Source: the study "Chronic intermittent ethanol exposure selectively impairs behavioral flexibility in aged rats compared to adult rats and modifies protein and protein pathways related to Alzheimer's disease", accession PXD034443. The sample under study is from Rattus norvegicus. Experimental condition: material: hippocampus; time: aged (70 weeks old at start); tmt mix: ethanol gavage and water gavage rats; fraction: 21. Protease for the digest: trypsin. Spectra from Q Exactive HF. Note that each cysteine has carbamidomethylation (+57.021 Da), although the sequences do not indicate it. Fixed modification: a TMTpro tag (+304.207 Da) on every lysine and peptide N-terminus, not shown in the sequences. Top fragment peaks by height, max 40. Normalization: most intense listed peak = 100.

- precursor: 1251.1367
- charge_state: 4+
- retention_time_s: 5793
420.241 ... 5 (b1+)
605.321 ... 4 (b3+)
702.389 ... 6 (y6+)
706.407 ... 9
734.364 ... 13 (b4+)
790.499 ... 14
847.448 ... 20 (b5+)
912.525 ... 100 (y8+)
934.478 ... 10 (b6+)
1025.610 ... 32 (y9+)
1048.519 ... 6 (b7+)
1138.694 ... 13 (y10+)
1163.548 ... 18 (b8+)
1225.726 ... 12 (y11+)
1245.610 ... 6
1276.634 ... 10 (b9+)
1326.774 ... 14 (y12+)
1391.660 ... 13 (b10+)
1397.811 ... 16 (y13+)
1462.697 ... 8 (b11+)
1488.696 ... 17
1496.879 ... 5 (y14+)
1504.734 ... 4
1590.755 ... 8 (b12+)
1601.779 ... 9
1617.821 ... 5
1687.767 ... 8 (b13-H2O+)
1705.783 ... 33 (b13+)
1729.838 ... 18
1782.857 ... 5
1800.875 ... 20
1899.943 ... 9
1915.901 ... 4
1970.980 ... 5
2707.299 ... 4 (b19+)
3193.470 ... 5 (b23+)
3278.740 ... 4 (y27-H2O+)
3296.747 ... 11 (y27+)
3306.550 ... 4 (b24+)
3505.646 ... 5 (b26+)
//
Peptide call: DGQELSNDLDAQDPPEDMKQDQDIQAVATSLLPLTQANLR (firm, 99%)
PTMs: only the fixed ones
Formula: C199[13C]14H348N54[15N]4O77S
Mass error: +0.1 ppm
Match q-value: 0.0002
From protein: Shiftless antiviral inhibitor of ribosomal frameshifting protein homolog (Shfl, Q5RJN4)
Residues: 54-93